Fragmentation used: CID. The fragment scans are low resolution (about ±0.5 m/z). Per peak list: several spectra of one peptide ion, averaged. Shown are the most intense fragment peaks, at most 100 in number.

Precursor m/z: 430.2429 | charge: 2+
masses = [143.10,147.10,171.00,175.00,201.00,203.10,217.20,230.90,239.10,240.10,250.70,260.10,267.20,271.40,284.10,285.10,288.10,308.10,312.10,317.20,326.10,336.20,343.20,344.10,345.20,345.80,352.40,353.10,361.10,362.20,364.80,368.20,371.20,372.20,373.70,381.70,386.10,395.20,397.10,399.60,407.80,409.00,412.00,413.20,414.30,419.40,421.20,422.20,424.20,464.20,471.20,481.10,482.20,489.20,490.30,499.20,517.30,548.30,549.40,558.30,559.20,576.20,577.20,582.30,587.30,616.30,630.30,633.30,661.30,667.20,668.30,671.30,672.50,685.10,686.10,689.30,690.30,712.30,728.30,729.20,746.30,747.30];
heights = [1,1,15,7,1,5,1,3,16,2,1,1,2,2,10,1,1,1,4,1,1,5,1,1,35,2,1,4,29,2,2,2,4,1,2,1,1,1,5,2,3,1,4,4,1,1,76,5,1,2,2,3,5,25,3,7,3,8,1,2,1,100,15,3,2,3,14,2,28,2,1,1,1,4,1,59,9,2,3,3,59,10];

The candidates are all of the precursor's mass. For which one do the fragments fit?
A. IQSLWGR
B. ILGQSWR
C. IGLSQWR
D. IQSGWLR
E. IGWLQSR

Candidate C, IGLSQWR. Compare the matched b and y ions: 4 for A, 11 for B, 13 for C, 6 for D and 7 for E.

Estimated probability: 99%
Peaks accounted for: y1 +R 175.00, y2 +W 361.10, y3 +Q 489.20, y4 +S 576.20, y5 +L 689.30, y5++ 345.20, y6 +G 746.30, b2 +IG 171.00, b3 +L 284.10, b4 +S 371.20, b5 +Q 499.20, y6-H2O 728.30, b4-H2O 353.10, b5-H2O 481.10, b5-NH3 482.20, prec-H2O++ 421.20, y2 iso1 362.20, b4 iso1 372.20, y3 iso1 490.30, y4 iso1 577.20, y5 iso1 690.30, y6 iso1 747.30